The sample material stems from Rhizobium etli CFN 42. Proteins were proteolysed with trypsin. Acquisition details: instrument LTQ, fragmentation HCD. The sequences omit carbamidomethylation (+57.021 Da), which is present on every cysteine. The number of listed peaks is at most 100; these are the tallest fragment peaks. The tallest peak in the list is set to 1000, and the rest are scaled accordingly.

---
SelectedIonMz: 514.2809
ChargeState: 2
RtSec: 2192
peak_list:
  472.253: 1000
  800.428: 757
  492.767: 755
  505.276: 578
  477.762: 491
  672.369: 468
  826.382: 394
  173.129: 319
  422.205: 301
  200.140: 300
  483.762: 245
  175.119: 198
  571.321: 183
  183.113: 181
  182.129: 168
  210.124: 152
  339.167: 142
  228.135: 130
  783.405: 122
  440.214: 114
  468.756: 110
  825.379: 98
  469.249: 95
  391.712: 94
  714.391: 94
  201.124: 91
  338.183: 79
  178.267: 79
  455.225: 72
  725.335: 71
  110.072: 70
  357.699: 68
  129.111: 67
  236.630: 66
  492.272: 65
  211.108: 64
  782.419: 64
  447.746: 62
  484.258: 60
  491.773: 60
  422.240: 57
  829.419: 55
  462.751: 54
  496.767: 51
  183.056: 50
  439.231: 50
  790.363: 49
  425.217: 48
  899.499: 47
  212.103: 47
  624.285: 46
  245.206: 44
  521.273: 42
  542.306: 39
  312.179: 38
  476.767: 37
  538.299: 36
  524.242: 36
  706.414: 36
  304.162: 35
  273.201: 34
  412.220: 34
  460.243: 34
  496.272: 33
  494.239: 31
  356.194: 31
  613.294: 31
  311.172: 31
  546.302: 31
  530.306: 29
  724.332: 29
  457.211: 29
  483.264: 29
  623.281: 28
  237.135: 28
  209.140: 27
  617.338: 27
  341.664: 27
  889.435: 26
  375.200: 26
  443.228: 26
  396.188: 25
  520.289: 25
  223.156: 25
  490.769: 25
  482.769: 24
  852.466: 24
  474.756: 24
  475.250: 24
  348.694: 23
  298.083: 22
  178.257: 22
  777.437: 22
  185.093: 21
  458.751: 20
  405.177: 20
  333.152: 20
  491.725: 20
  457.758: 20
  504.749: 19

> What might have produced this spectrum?
QVQTVPAER [99%]

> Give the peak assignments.
internal-TV-CO: 173.13
y1: 175.12
internal-TV-H2O: 183.11
a2: 200.14
internal-TV: 201.12
b2-H2O: 210.12
b2-NH3: 211.11
b2: 228.14
y4++: 236.63
y2: 304.16
b3-H2O: 338.18
b3-NH3: 339.17
b3: 356.19
y3: 375.20
y7-H2O++: 391.71
b4-H2O: 439.23
b4-NH3: 440.21
y4-NH3: 455.23
y4: 472.25
parent-H2O++: 505.28
b5-H2O: 538.30
y5: 571.32
y6: 672.37
y7-H2O: 782.42
y7-NH3: 783.41
y7: 800.43
y8: 899.50

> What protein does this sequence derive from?
Hypothetical conserved protein (RHE_CH02271, Q2K7Y5), residues 188 to 196.

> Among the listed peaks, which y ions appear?
y1, y2, y3, y4, y5, y6, y7 and y8.

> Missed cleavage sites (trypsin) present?
It has none.

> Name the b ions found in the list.
b2 and b3.